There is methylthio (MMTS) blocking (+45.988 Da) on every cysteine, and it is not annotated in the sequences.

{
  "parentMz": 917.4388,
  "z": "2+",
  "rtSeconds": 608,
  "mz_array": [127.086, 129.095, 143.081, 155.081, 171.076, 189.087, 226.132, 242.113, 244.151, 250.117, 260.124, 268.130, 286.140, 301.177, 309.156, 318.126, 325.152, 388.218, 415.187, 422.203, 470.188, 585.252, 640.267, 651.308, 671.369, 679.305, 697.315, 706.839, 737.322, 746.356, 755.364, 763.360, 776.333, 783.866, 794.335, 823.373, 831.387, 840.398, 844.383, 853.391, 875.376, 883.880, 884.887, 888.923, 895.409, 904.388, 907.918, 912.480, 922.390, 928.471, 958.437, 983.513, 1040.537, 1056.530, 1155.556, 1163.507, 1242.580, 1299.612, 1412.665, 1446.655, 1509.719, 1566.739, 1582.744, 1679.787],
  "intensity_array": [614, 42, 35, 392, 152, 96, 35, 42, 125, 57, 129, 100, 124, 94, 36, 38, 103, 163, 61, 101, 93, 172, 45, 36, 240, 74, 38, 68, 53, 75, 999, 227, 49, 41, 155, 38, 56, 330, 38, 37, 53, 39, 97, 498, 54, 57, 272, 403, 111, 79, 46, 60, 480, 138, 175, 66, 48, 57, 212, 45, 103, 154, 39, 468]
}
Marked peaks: no assignments
Top candidate: unknown

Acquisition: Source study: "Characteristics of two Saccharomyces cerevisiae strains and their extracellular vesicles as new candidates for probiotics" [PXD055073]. Organism: Saccharomyces cerevisiae. Conditions of this sample: material: extracellular vesicles. Proteolysis: trypsin. The data come from Q Exactive.